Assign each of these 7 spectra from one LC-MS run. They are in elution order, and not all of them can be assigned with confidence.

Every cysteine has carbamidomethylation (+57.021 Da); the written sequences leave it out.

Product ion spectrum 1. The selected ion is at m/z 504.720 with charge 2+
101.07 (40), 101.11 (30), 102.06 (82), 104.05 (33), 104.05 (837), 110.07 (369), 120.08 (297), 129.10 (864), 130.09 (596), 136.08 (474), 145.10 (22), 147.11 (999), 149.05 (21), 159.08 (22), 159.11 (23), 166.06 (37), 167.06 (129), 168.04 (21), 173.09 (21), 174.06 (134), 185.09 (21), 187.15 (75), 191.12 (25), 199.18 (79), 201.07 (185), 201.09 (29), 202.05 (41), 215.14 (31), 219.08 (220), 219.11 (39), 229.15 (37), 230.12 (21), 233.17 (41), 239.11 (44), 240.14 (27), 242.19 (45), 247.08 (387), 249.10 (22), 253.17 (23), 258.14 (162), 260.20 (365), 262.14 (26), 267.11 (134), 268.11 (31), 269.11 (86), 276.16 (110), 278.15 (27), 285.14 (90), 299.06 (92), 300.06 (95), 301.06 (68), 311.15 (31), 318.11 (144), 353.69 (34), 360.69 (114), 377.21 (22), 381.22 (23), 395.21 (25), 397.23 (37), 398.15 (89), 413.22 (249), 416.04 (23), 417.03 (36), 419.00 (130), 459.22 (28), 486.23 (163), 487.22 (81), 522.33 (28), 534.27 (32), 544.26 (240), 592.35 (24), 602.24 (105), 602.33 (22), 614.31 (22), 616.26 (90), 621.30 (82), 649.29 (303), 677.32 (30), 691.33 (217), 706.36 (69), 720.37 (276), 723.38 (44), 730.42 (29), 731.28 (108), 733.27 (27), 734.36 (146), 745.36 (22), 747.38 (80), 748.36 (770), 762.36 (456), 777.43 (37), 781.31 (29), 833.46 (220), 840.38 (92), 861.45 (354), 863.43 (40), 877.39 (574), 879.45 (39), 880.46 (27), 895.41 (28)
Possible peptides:
  MDAFMHEK 99%
Theoretical neutral mass: 1007.4205 Da; Taxon: Homo sapiens
Peak assignments:
101.11 → K immonium
102.06 → E immonium
104.05 → M immonium
110.07 → H immonium
120.08 → F immonium
129.10 → y_1-H2O
130.09 → y_1-NH3
147.11 → y_1
191.12 → int AF-CO
219.08 → a_2
219.11 → int AF
239.11 → int HE-CO
247.08 → b_2
249.10 → int HE-H2O
258.14 → y_2-H2O
267.11 → int HE
269.11 → int MH
276.16 → y_2
318.11 → b_3
395.21 → y_3-H2O
398.15 → int MHE
413.22 → y_3
487.22 → int AFMH
544.26 → y_4
691.33 → y_5
762.36 → y_6
877.39 → y_7

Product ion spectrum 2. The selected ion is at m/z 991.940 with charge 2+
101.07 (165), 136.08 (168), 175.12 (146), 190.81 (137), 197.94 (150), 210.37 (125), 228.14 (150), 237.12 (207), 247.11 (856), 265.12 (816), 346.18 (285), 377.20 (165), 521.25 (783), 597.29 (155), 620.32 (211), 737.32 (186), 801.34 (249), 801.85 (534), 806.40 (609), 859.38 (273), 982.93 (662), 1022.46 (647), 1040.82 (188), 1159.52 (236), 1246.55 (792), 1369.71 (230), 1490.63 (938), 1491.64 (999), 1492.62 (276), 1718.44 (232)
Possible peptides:
  YTVQDESHSEWVSCVR selected as M+1 90%
Theoretical neutral mass: 1980.8636 Da; Taxon: Homo sapiens
Peak assignments:
101.07 → Q immonium
136.08 → Y immonium
175.12 → y_1
228.14 → int VQ
237.12 → a_2
247.11 → b_2-H2O
265.12 → b_2
346.18 → b_3-H2O
521.25 → y_4
620.32 → y_5
737.32 → y_12-NH3++
801.34 → y_13-NH3++
806.40 → y_6
859.38 → y_14++
982.93 → precursor-NH3++
1022.46 → y_8
1159.52 → y_9
1246.55 → y_10
1490.63 → y_12
1491.64 → y_12 13C

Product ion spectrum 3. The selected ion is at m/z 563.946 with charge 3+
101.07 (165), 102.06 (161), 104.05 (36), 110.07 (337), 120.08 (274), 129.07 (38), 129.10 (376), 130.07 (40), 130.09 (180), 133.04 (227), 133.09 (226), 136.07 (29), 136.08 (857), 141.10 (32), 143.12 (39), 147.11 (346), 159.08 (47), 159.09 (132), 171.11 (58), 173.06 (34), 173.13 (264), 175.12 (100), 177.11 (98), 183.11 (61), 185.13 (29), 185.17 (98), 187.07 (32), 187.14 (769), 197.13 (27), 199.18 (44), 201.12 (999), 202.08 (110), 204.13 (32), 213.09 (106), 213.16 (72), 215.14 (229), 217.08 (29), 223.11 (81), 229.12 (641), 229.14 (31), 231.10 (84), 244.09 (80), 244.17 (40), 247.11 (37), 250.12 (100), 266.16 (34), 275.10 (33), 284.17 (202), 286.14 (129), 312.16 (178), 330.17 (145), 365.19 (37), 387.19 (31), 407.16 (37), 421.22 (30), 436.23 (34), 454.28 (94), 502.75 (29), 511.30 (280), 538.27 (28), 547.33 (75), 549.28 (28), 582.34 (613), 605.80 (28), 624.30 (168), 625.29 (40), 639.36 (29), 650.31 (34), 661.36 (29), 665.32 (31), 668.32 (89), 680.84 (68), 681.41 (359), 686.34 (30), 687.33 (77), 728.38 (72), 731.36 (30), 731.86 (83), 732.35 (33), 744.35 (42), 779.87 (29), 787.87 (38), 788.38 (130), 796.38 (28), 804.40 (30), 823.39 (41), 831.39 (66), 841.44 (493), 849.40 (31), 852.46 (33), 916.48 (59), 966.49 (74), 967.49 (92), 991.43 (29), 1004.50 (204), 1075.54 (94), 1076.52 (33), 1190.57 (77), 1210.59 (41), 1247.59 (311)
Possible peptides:
  VETIGDAYCVAGGLHK 99%
Theoretical neutral mass: 1688.8192 Da; Taxon: Homo sapiens
Peak assignments:
101.07 → int AG-CO
102.06 → E immonium
110.07 → H immonium
129.07 → int AG
129.10 → y_1-H2O
130.09 → y_1-NH3
133.04 → C(cam) immonium
136.08 → Y immonium
143.12 → int IG-CO
147.11 → y_1
171.11 → int IG
173.06 → int GD
187.07 → int DA
187.14 → int TI-CO
197.13 → int TI-H2O
201.12 → a_2
213.09 → int ET-H2O
215.14 → int TI
229.12 → b_2
231.10 → int ET
244.09 → int GDA
266.16 → y_2-H2O
284.17 → y_2
286.14 → int IGD
312.16 → b_3-H2O
330.17 → b_3
365.19 → int GGLH
387.19 → int TIGD
407.16 → int GDAY
421.22 → y_8++
454.28 → y_4
502.75 → y_9++
511.30 → y_5
538.27 → y_10++
582.34 → y_6
624.30 → y_12++
668.32 → b_7-H2O
680.84 → y_13++
681.41 → y_7
686.34 → b_7
731.36 → y_14++
831.39 → b_8-H2O
841.44 → y_8
849.40 → b_8
991.43 → b_9-H2O
1004.50 → y_9
1075.54 → y_10
1190.57 → y_11
1247.59 → y_12

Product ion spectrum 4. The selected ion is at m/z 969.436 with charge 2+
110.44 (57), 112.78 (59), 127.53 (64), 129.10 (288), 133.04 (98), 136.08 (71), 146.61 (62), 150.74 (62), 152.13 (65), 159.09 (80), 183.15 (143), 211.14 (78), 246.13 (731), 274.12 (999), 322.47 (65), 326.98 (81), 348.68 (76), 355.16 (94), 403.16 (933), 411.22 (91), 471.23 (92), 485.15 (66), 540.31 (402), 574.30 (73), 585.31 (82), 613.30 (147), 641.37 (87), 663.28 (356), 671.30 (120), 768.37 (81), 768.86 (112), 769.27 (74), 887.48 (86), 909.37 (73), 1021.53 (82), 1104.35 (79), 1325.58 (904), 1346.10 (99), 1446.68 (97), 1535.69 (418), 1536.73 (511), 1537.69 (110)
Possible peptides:
  CLEPLPQEQGN[Deamidated]MEYTK 55%
  CLEPLPQEQ[Deamidated]GNMEYTK 15%
  CLEPLPQ[Deamidated]EQGNMEYTK 15%
The fragments leave the site open.
Taxon: Homo sapiens
Peak assignments (top candidate):
129.10 → y_1-H2O
133.04 → a_1
136.08 → Y immonium
183.15 → int PL-CO
211.14 → int PL
246.13 → a_2
274.12 → b_2
355.16 → int PQE
403.16 → b_3
411.22 → y_3
613.30 → b_5
663.28 → y_11++
671.30 → y_5
768.37 → y_13++
1325.58 → y_11
1535.69 → y_13

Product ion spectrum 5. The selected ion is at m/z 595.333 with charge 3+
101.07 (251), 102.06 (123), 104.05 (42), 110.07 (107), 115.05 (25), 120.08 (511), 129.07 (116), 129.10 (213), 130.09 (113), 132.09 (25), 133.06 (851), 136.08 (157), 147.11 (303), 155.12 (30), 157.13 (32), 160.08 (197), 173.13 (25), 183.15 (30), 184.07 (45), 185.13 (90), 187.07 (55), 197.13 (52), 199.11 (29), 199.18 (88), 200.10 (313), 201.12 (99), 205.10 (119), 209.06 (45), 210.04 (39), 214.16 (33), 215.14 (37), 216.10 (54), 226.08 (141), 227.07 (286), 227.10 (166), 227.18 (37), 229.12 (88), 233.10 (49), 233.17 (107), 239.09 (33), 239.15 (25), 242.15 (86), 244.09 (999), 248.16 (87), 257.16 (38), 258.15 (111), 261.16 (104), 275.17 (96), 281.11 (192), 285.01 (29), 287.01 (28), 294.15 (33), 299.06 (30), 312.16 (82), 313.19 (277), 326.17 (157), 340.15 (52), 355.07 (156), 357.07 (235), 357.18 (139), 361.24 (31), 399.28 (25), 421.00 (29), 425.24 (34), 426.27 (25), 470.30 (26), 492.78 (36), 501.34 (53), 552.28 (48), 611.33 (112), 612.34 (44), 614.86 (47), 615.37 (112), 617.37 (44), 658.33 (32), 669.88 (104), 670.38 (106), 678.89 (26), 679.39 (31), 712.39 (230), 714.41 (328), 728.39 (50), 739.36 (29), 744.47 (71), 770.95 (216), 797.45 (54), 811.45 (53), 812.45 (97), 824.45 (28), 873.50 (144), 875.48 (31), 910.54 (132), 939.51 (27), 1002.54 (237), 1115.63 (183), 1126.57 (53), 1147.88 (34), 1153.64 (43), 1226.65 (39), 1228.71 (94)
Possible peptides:
  DQLAQLLEEKDLLQK 99%
Theoretical neutral mass: 1782.9727 Da; Taxon: Homo sapiens
Peak assignments:
101.07 → Q immonium
102.06 → E immonium
129.10 → y_1-H2O
130.09 → y_1-NH3
147.11 → y_1
216.10 → a_2
226.08 → b_2-H2O
227.07 → b_2-NH3
244.09 → b_2
257.16 → y_2-H2O
258.15 → y_2-NH3
275.17 → y_2
313.19 → int QLA
340.15 → b_3-NH3
357.18 → b_3
426.27 → int LAQL
470.30 → int KDLL
492.78 → y_8-H2O++
501.34 → y_4
614.86 → y_10++
669.88 → y_11-H2O++
670.38 → y_11-NH3++
678.89 → y_11++
679.39 → y_11++ 13C
714.41 → y_12++
744.47 → y_6
770.95 → y_13++
873.50 → y_7
1002.54 → y_8
1115.63 → y_9
1228.71 → y_10

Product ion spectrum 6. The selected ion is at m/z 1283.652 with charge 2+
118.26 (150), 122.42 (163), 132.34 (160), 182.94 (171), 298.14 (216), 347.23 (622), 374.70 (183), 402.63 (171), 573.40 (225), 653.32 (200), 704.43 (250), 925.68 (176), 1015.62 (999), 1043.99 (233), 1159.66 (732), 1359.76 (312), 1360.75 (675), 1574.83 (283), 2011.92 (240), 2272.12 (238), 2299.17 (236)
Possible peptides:
  VESIQCFQNTEAGSPTIMLLSLK 90%
Theoretical neutral mass: 2565.2819 Da; Taxon: Homo sapiens
Peak assignments:
298.14 → b_3-H2O
347.23 → y_3
573.40 → y_5
704.43 → y_6
1015.62 → y_9
1159.66 → y_11
1359.76 → y_13
1574.83 → y_15

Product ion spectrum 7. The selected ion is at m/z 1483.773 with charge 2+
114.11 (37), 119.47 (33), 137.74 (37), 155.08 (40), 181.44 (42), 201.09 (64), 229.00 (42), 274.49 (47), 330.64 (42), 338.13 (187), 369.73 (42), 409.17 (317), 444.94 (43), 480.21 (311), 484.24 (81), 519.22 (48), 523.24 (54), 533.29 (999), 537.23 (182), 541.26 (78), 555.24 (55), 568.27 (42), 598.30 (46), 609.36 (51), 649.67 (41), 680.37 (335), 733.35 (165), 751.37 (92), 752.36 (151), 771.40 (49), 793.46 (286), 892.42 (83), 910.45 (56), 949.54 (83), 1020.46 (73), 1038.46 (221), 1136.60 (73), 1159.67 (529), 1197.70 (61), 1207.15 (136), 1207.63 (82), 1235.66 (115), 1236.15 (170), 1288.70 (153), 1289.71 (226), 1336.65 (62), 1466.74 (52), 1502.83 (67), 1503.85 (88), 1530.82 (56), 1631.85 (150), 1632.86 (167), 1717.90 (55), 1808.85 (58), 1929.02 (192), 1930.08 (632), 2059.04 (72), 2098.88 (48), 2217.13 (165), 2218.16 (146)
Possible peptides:
  EPEAAGPVGTEPTVETLEPLGVLFPSTTK 90%
Theoretical neutral mass: 2965.5172 Da; Taxon: Homo sapiens
Peak assignments:
155.08 → int GP
201.09 → int EA
338.13 → b_3-H2O
409.17 → b_4-H2O
480.21 → b_5-H2O
484.24 → int PVGTE
533.29 → y_5
537.23 → b_6-H2O
555.24 → b_6
680.37 → y_6
733.35 → b_8-H2O
751.37 → b_8
793.46 → y_7
949.54 → y_9
1020.46 → b_11-H2O
1038.46 → b_11
1159.67 → y_11
1288.70 → y_12
1289.71 → y_12 13C
1502.83 → y_14
1929.02 → y_18

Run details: Sample: Homo sapiens. Sample conditions: material: cell line. Digest: trypsin. The experiment used HCD for fragmentation.